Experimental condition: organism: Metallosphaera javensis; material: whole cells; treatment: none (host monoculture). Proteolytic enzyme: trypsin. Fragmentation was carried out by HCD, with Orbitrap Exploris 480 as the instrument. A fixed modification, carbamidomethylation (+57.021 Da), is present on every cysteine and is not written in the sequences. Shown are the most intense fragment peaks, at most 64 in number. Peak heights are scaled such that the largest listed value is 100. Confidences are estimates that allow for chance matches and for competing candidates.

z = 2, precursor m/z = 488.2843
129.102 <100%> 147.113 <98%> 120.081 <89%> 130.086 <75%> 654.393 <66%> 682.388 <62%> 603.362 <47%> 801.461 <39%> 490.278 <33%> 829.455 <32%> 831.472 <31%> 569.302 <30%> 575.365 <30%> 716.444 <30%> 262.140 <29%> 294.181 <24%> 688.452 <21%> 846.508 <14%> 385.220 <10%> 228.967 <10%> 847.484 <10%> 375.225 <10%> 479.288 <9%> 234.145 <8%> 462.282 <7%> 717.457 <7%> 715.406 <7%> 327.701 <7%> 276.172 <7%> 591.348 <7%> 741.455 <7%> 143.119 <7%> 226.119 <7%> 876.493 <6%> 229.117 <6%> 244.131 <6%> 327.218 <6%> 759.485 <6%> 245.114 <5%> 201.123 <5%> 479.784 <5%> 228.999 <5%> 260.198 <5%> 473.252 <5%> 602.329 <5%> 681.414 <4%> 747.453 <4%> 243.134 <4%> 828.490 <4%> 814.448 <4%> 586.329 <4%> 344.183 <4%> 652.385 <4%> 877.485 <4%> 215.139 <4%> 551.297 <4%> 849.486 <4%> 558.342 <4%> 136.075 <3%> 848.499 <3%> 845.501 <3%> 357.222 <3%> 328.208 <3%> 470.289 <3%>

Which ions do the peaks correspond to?
y1-H2O+ (129.102) | y1+ (147.113) | immonium F (120.081) | y1-NH3+ (130.086) | a6+ (654.393) | b6+ (682.388) | a7+ (801.461) | b7+ (829.455) | b5+ (569.302) | y2+ (294.181) | b3+ (385.220) | y2-H2O+ (276.172) | y5+ (591.348) | y7+ (876.493) | b2+ (229.117) | a2+ (201.123) | y6+ (747.453) | b5-H2O+ (551.297) | a3+ (357.222)

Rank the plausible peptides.
1. VERPSIFK, firm

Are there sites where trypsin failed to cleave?
No missed sites.